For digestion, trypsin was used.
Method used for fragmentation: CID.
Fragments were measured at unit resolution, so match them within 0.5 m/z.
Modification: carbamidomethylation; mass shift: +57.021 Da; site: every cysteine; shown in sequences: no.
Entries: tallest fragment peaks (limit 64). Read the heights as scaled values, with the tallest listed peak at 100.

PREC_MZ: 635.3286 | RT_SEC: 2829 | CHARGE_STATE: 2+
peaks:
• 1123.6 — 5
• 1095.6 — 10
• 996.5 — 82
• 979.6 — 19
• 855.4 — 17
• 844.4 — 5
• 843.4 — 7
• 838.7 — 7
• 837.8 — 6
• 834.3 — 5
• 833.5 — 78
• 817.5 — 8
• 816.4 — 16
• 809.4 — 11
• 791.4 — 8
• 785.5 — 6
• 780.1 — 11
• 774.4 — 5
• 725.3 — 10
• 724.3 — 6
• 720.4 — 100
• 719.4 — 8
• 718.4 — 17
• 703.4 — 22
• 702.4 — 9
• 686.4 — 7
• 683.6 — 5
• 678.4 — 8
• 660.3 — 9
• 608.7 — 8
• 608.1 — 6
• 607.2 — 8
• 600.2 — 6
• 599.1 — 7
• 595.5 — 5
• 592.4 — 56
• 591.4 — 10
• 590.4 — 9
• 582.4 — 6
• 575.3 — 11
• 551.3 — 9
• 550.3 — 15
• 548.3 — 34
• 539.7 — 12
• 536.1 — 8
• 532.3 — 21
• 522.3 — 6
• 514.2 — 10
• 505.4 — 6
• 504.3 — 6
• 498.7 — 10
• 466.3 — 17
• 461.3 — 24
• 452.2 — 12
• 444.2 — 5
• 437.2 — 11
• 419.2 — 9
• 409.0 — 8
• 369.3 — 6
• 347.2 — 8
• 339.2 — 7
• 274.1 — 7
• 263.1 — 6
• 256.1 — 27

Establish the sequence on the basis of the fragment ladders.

In neutral form, the 2+ precursor at m/z 635.3286 has a mass of 1268.643 Da.

In the y series, reading runs from the C-terminus and begins at water plus a proton (19.018):
y 347.2: +328.2 = a gap, left open
y 461.3: +114.1 = N
y 592.4: +131.1 = M
y 720.4: +128.0 = K/Q
y 833.5: +113.1 = L/I
y 996.5: +163.0 = Y
y 1095.6: +99.1 = V
What is left from the last y ion to MH+: 174.0 = maybe S + S

With a proton (1.007) as the starting point, the b ladder from the N-terminus reads:
b 274.1: +273.1 = perhaps C(+57.02) + L/I, or S + W (order unknown)
b 437.2: +163.1 = Y
b 550.3: +113.1 = L/I
b 678.4: +128.1 = K/Q
b 809.4: +131.0 = M
b 1123.6: +314.2 = perhaps K/Q + W (order unknown)
Last b ion to MH+ minus water: 128.0 = K/Q

Given the precursor mass, the b ion at 1123.6 and the y ion at 347.2 break bonds that are 200.1 apart: perhaps A + E, or L/I + S, or T + V (order unknown)

Sequence with mass gaps: <174.0>VYL(K/Q)MN<200.1>(K/Q). Read L as L or I.

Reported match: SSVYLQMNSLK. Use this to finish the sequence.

174.0: SS, 174.064 by calculation
200.1: SL, 200.116 by calculation
Calculated mass 1268.643 Da; observed 1268.643 Da.

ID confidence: 0.99
What each peak is: 347.2 (y3+) | 461.3 (y4+) | 592.4 (y5+) | 720.4 (y6+) | 833.5 (y7+) | 996.5 (y8+) | 498.7 (y8++) | 1095.6 (y9+) | 548.3 (y9++) | 274.1 (b3+) | 437.2 (b4+) | 550.3 (b5+) | 678.4 (b6+) | 809.4 (b7+) | 1123.6 (b10+) | 444.2 (y4-NH3+) | 575.3 (y5-NH3+) | 702.4 (y6-H2O+) | 703.4 (y6-NH3+) | 816.4 (y7-NH3+) | 979.6 (y8-NH3+) | 256.1 (b3-H2O+) | 419.2 (b4-H2O+) | 532.3 (b5-H2O+) | 660.3 (b6-H2O+) | 791.4 (b7-H2O+) | 522.3 (a5+) | 817.5 (y7-NH3+ isotope) | 834.3 (y7+ isotope)